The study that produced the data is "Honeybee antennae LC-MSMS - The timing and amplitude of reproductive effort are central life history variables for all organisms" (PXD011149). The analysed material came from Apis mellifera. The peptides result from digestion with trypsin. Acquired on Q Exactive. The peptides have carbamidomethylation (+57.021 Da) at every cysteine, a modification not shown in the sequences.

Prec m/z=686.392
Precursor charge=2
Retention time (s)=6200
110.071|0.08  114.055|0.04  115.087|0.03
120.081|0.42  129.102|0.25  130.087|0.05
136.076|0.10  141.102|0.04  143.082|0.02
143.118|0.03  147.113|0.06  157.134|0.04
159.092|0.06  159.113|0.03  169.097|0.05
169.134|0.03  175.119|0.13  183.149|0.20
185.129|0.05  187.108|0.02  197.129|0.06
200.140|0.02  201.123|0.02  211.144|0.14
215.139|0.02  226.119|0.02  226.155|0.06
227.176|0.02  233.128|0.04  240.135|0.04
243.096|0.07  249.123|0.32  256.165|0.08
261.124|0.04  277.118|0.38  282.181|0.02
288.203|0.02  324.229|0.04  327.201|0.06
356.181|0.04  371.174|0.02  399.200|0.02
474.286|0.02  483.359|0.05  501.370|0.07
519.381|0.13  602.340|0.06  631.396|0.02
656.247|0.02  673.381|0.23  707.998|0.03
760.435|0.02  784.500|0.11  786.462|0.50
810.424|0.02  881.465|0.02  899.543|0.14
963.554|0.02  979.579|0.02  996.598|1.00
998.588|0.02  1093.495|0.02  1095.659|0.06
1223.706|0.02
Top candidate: FEVPIIAQWIR 0.99
Mods: none | Elemental formula: C67H102N16O15 | Calculated mass: 1370.7711 Da | Explained intensity: 67% | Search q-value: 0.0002 | Protein match: Neurexin-4 isoform X1 (LOC551807, A0A7M7MMK6) | Precursor neutral mass: 1370.769 Da
Explained peaks: 996.598 y8 | 786.462 y6 | 120.081 imm. F | 277.118 b2 | 249.123 a2 | 673.381 y5 | 183.149 internal PI-28 | 899.543 y7 | 211.144 internal PI | 175.119 y1 | 1095.659 y9 | 602.340 y4 | 159.092 imm. W | 197.129 internal VP | 185.129 internal IA | 157.134 internal IA-28 | 324.229 internal PII | 169.134 internal VP-28 | 979.579 y8-17 | 288.203 y2 | 474.286 y3 | 227.176 internal II